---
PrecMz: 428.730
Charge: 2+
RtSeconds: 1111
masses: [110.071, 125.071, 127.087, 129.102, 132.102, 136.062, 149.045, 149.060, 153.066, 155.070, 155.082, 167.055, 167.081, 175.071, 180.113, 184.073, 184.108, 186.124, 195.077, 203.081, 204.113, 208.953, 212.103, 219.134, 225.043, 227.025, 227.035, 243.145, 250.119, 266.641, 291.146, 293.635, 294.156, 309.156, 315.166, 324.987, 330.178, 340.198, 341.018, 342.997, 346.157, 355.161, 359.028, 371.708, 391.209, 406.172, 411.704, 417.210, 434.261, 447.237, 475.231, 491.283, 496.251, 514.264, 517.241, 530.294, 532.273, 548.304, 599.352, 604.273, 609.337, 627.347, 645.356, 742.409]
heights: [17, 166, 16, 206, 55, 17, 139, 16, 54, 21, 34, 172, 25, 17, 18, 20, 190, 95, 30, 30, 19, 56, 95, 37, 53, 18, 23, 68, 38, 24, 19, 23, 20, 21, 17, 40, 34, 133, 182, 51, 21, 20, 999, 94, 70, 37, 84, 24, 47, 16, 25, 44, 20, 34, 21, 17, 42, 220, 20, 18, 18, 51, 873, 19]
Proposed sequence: NPPGGKSSL (prob. 50%) or NPPGGKSSI (prob. 50%)
I/L variants: identical fragment masses.
Interpreted peaks for the first candidate: 132.102 (y1), 184.108 (a2), 195.077 (b2-NH3), 212.103 (b2), 219.134 (y2), 243.145 (int GGK), 291.146 (b3-H2O), 309.156 (b3), 330.178 (int GGKS), 340.198 (int PGGK), 371.708 (y8++), 406.172 (b5-NH3), 434.261 (y4), 491.283 (y5), 514.264 (int PGGKSS), 530.294 (y6-H2O), 548.304 (y6), 627.347 (y7-H2O), 645.356 (y7), 742.409 (y8)

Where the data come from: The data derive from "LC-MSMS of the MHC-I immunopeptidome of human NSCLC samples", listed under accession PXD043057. Source species: Homo sapiens. Experimental condition: material: lung tumor tissue; clinical group: non-small cell lung carcinoma; extract: MHC class I immunoprecipitation (W6/32), eluted peptides. Digestion enzyme: none used. For these measurements the instrument was orbitrap.